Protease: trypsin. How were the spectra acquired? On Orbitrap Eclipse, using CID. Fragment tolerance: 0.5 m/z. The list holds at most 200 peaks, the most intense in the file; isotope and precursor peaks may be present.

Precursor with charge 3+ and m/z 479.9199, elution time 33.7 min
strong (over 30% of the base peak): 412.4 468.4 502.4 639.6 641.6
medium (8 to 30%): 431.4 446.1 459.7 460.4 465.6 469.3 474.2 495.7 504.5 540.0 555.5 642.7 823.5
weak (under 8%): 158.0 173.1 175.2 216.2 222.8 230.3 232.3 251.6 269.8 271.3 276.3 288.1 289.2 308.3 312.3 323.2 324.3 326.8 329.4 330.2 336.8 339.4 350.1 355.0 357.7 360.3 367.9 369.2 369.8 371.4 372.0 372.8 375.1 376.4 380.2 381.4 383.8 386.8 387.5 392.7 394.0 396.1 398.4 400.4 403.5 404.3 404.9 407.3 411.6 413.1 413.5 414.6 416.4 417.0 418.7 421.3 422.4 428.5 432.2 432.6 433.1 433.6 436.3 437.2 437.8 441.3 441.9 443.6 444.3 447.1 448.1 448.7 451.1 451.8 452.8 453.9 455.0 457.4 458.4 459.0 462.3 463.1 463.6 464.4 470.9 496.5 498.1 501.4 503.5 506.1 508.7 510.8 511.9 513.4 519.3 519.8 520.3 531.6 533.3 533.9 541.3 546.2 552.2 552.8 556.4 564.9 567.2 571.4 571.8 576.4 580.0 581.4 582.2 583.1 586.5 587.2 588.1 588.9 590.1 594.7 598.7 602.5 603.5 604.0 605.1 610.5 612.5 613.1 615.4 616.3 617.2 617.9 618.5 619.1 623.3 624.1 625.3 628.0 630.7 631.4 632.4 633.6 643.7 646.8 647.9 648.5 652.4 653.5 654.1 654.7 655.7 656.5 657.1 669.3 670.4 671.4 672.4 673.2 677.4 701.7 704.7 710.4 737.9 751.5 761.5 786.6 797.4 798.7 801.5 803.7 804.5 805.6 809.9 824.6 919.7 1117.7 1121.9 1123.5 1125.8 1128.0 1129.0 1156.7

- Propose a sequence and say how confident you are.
  (tmtpro)-AEM(ox)NGLAAQGR 0.99

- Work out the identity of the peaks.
  y1 at 175.2, y2 at 232.3, y3 at 360.3, y4 at 431.4, y5 at 502.4, y6 at 615.4, y6 2+ at 308.3, b1 at 376.4, b5 at 823.5, b5 2+ at 412.4, b7 2+ at 504.5, b8 2+ at 540.0, b10 2+ at 632.4, y9-H2O 2+ at 458.4, b5-H2O at 805.6, b5-H2O 2+ at 403.5, b7-H2O 2+ at 495.7, p-H2O 3+ at 474.2, y4 M+1 at 432.2, y5 M+1 at 503.5, y6 M+1 at 616.3, b5 M+1 at 824.6

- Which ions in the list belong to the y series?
  y1, y2, y3, y4, y5 and y6.